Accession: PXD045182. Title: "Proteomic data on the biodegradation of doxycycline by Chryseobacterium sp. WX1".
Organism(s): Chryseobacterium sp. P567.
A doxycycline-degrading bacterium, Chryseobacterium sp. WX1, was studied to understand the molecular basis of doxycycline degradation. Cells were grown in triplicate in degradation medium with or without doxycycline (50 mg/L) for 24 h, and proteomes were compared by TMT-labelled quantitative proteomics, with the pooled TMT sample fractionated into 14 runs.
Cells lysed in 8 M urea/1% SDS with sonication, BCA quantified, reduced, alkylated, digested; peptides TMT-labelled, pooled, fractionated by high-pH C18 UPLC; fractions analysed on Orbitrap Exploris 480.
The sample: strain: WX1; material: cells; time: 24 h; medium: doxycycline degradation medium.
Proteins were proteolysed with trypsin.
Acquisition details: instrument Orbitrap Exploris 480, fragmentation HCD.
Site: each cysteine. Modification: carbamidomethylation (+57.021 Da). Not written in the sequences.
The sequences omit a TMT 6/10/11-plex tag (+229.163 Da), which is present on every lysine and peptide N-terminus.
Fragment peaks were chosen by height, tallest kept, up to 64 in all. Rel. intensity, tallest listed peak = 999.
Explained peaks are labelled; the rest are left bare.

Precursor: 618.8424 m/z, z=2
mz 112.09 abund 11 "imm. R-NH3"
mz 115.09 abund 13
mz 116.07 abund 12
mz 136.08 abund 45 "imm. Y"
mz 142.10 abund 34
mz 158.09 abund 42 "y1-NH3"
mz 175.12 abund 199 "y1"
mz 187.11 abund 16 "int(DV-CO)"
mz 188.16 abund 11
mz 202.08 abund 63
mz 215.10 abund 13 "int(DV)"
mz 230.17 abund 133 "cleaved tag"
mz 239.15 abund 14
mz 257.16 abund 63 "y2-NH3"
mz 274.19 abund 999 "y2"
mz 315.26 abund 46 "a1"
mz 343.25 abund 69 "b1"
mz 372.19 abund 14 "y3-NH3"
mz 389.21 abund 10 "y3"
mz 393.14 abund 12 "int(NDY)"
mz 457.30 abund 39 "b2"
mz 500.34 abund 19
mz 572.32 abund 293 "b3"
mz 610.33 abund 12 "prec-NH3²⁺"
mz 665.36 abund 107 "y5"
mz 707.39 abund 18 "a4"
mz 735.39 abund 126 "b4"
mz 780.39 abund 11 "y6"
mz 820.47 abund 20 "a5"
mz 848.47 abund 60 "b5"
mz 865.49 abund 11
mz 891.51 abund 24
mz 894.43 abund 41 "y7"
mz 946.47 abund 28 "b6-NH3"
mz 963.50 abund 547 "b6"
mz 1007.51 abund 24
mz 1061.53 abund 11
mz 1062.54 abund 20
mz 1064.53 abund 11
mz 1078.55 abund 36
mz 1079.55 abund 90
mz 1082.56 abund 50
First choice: LNDYLDVR (99%)
Calculated mass: 1235.6713 Da | Matched intensity: 87% | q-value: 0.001 | Stretches of unproven order: none